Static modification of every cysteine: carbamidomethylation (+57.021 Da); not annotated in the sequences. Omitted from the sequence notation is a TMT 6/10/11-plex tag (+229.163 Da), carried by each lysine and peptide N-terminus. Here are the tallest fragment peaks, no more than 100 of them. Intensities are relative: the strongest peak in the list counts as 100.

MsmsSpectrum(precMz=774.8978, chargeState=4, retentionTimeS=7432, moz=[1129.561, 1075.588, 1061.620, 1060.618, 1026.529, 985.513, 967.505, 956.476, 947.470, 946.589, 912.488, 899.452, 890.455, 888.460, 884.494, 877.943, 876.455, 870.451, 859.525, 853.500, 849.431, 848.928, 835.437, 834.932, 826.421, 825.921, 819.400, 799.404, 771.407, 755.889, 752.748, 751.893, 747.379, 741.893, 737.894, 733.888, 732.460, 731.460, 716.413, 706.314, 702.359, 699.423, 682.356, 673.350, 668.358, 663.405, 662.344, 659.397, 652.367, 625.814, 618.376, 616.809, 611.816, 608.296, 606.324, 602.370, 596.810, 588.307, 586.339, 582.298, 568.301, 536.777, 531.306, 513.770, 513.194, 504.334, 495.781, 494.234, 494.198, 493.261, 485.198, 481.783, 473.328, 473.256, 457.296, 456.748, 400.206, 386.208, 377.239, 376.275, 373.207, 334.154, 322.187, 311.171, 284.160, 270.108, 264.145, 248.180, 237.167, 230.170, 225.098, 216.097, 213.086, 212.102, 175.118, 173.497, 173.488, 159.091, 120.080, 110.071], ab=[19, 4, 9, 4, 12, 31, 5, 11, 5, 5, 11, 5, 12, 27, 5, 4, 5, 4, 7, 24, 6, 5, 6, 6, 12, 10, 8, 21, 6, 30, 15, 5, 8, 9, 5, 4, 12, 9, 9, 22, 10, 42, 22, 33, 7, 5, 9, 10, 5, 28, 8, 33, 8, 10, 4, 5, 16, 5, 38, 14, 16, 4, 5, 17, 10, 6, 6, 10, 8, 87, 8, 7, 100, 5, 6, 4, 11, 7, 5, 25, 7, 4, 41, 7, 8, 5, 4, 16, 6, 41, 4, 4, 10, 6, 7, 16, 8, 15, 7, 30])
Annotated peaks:
- 376.275: y1 +K
- 473.328: y2 +P
- 237.167: y2(2+)
- 602.370: y3 +E
- 659.397: y4 +G
- 716.413: y5 +G
- 888.460: y7 +N[Deamidated]G
- 985.513: y8 +P
- 493.261: y8(2+)
- 536.777: y9(2+) +S
- 377.239: b1 +F
- 662.344: b5
- 799.404: b6 +H
- 400.206: b6(2+)
- 912.488: b7 +I
- 456.748: b7(2+)
- 1026.529: b8 +N
- 513.770: b8(2+)
- 582.298: b9(2+) +H
- 625.814: b10(2+) +S
- 682.356: b11(2+) +I
- 755.889: b12(2+) +F
- 848.928: b13(2+) +W
- 899.452: b14(2+) +T
- 956.476: b15(2+) +N
- 870.451: y7-18
- 616.809: b10-18(2+)
- 673.350: b11-18(2+)
- 747.379: b12-17(2+)
- 890.455: b14-18(2+)
- 947.470: b15-18(2+)
- 771.407: a6
- 884.494: a7
- 213.086: int PN[Deamidated]
- 216.097: int TN
- 225.098: int HS
- 270.108: int PN[Deamidated]G
- 334.154: int FW
- 513.194: int PN[Deamidated]GGGE
- 110.071: immonium H
- 120.080: immonium F
- 159.091: immonium W
- 230.170: intact tag
- 849.431: b13(2+) 13C
Proposed peptide: FNGGGHINHSIFWTNLSPN[Deamidated]GGGEPK (fairly confident)
Mods: deamidation on N19
Precursor mass error: +0.1 ppm
Share of listed intensity explained: 57%
Cleavages seen: 20 of 24
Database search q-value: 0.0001
Observed mass: 3095.562 Da

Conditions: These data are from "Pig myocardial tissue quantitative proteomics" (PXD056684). The sample was taken from Sus scrofa domesticus. The sample: strain: Large White; material: myocardial tissue. Digested with trypsin. Precursors were fragmented using HCD; instrument: Orbitrap Fusion.